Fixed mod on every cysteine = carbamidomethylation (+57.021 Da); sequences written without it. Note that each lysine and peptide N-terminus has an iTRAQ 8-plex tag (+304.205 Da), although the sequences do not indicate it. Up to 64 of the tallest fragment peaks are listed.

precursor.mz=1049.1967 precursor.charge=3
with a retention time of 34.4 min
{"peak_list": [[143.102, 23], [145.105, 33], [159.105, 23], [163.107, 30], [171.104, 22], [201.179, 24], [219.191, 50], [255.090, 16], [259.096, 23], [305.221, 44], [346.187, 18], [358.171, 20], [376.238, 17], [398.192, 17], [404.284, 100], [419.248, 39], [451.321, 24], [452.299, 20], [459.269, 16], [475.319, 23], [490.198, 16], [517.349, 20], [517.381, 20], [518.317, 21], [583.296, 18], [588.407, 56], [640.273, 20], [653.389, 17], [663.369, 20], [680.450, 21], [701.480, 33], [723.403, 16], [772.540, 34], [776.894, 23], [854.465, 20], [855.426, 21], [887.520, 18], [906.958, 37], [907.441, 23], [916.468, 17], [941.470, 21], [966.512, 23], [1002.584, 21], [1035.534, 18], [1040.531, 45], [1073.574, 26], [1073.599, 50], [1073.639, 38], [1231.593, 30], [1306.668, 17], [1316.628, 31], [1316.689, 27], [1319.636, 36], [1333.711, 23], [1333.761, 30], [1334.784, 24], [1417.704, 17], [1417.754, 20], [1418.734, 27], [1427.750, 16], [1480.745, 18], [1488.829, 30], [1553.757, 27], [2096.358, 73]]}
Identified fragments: 451.321 y1 +K | 723.403 y4 +ANS | 966.512 y6 +NE | 776.894 y12++ | 906.958 y14++ +PY | 404.284 b1 +V | 475.319 b2 +A | 588.407 b3 +I | 701.480 b4 +L | 772.540 b5 +A | 887.520 b6 +N[Deamidated] | 1002.584 b7 +D | 1073.599 b8 +A | 1333.711 b10 +PY | 1316.689 b10-NH3
Suggested sequence: VAILAN[Deamidated]DAPYPYPSGDMVNEANSK
Confidence: 98%
Competing matches: none in contention
Chemical formula: C125[13C]14H217N33[15N]2O45S
Monoisotopic mass: 3144.5899 Da
Precursor mass error: -6.9 ppm
Backbone bonds with an ion: 13 of 23
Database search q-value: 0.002
Order taken from the database: P9-Y10, P11-Y12, P13-V18, N19-E20, A21-S23

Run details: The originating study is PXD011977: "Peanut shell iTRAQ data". The sample was sourced from Arachis hypogaea. Recorded for this sample: run type: fraction series; material: shell; extract: high-pH reversed-phase peptide fraction; itraq channels: mixed treatment conditions. Cleaved with trypsin. The mass spectrometer used for acquisition was TripleTOF 5600.